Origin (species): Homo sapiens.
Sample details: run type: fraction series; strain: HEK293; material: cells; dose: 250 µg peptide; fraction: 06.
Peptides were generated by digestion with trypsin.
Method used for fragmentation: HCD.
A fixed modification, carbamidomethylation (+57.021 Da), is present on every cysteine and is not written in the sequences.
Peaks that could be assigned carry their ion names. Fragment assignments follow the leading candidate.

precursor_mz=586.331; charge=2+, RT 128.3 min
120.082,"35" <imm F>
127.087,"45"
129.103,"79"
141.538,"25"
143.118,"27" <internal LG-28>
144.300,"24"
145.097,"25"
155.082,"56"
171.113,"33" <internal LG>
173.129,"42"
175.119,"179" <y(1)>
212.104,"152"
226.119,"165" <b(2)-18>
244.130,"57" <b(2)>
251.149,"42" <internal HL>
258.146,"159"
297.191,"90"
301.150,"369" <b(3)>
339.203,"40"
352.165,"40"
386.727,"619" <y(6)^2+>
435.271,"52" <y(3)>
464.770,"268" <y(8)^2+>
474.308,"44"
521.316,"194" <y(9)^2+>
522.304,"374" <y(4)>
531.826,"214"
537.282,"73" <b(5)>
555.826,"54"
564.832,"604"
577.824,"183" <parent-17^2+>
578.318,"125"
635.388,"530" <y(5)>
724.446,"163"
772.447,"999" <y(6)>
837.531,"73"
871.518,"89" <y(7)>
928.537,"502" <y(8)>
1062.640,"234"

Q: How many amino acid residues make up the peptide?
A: A total of 10 residues.

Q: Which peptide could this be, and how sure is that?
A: (+43.01)-SLGVHLSFIR [99%]

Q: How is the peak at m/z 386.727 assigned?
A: The ion y(6)^2+ accounts for m/z 386.727: the last 6 residues (HLSFIR), charge 2+.

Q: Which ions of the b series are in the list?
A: b2, b3 and b5.